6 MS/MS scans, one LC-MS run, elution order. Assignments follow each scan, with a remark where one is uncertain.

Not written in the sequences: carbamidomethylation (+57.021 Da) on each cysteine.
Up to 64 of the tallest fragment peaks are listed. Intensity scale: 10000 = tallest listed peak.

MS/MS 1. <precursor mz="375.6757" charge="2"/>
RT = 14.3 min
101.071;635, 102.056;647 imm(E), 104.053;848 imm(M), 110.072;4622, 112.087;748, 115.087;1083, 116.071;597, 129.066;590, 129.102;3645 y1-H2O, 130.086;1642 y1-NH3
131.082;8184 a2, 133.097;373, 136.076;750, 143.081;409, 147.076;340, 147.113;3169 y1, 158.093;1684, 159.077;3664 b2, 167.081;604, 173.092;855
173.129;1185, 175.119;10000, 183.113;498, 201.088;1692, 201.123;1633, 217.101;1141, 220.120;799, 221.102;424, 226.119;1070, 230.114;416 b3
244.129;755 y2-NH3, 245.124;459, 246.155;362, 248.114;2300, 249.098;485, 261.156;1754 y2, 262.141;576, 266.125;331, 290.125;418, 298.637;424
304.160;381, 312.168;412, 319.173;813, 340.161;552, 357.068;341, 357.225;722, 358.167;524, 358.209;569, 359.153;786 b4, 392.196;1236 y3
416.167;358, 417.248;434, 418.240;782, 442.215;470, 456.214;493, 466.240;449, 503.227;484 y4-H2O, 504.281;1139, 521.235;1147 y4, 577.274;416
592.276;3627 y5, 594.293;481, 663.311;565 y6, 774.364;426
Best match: SAAEMNK, 0.99
Precursor mass error: -1.3 ppm
Observed mass: 749.337 Da

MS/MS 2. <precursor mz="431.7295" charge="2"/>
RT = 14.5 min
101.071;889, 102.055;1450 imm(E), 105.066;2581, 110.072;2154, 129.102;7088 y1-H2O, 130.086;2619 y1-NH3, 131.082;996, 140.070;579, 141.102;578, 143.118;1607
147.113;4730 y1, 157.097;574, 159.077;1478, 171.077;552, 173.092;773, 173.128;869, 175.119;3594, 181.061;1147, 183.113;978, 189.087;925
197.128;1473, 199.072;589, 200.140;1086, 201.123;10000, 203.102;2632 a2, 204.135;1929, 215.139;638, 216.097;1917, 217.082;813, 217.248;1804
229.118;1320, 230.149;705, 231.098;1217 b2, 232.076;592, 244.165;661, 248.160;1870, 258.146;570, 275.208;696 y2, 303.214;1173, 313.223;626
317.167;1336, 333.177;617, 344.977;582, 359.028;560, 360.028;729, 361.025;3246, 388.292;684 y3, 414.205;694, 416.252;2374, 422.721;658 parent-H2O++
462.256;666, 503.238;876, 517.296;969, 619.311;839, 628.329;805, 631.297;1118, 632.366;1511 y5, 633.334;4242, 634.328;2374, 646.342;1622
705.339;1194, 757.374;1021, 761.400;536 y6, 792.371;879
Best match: TEEDIKK, 0.50; or TEEDLKK, 0.50
Observed mass: 861.444 Da

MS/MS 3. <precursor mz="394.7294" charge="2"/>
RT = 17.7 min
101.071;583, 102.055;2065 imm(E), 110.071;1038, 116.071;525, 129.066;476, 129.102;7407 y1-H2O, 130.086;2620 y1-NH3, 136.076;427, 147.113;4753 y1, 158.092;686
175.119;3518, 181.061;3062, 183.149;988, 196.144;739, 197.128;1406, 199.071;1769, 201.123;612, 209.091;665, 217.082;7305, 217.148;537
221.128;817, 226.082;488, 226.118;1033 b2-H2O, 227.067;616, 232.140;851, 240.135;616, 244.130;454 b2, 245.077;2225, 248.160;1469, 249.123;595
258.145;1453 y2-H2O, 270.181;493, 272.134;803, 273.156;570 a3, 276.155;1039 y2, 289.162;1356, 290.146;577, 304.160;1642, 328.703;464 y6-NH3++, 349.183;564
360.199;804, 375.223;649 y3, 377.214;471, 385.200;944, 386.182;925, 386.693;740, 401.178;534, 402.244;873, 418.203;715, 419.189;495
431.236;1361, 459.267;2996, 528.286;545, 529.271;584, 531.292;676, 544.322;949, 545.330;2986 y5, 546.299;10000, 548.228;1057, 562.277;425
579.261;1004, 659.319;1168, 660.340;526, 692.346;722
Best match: DKGLVEK, 0.60
Observed mass: 787.444 Da

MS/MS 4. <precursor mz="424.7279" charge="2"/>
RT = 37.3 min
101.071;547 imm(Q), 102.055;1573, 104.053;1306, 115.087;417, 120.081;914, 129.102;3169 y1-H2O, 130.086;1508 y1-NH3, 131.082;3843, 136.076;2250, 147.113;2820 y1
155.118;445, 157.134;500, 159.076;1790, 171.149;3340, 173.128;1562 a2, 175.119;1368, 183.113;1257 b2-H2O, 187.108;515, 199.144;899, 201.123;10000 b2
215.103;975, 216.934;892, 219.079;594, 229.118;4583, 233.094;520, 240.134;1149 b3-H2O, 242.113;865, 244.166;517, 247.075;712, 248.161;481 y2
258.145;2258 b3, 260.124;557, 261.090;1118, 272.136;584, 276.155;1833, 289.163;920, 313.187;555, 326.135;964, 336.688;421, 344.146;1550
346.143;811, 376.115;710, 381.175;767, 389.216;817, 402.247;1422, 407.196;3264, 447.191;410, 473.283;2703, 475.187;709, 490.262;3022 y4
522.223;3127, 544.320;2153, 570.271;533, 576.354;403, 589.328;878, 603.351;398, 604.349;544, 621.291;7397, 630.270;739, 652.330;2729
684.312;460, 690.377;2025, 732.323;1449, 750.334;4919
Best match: SLGTNQTK, 0.80; or GTTLSGGQK, 0.05
Observed mass: 847.441 Da
Further peaks fit a co-eluting peptide: VEVDMEK, 2+, precursor 425.20. Ions: 229.118 = b2 | 276.155 = y2 | 407.196 = y3 | 522.223 = y4 | 621.291 = y5 | 750.334 = y6

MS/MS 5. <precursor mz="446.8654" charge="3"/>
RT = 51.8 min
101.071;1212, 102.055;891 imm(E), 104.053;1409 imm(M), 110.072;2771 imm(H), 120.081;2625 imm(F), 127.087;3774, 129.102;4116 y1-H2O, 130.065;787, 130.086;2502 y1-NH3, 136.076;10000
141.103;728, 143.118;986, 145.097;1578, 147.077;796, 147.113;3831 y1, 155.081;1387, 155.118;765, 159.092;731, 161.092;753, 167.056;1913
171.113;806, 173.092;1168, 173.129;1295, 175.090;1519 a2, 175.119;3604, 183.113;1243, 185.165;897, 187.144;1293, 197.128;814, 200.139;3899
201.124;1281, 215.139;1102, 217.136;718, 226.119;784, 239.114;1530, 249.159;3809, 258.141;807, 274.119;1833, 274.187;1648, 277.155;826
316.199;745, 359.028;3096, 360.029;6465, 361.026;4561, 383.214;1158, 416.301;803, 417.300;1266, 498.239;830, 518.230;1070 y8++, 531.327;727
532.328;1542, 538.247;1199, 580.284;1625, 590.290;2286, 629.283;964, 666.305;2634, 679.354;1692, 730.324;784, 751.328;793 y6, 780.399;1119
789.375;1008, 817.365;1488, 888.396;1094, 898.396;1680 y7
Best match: AMTHFTDECVK, 0.90
Precursor mass error: -0.0 ppm
Observed mass: 1337.574 Da
Further peaks fit a co-eluting peptide: YLATASTMDHAR, 3+, precursor 446.22. Ions: 175.119 = y1 | 277.155 = b2 | 383.214 = y3 | 498.239 = y4 | 629.283 = y5 | 817.365 = y7 | 888.396 = y8

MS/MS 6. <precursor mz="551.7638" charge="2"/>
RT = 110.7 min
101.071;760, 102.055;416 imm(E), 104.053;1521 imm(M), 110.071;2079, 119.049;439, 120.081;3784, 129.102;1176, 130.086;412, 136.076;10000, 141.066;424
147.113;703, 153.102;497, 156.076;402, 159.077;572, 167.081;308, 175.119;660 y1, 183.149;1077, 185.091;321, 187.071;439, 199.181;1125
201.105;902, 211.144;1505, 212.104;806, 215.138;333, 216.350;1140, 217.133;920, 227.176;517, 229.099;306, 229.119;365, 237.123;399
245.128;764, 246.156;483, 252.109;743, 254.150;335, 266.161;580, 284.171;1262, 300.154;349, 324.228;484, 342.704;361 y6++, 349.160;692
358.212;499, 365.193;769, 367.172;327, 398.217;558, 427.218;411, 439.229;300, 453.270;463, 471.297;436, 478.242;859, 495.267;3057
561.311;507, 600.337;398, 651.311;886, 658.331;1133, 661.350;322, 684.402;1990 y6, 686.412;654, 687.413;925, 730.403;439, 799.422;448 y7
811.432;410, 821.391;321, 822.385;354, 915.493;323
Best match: DGMDPEGLLR, 0.90
Precursor mass error: +0.5 ppm
Observed mass: 1101.513 Da
Further peaks fit a co-eluting peptide: FPLIEQTYYPNHK, 3+, precursor 550.62. Ions: 147.113 = y1 | 245.128 = b2 | 284.171 = y2 | 358.212 = b3 | 398.217 = y3 | 471.297 = b4 | 495.267 = y4 | 600.337 = b5 | 658.331 = y5 | 821.391 = y6

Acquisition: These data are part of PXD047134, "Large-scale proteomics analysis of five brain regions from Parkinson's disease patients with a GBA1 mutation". The biological source of the sample is Homo sapiens. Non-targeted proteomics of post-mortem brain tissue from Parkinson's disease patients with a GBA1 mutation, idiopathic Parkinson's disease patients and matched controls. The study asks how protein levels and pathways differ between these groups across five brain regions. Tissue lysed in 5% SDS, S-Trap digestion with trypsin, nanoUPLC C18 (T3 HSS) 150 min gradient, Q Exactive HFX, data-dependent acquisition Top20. Enzyme used for proteolysis: trypsin. The fragmentation method was HCD.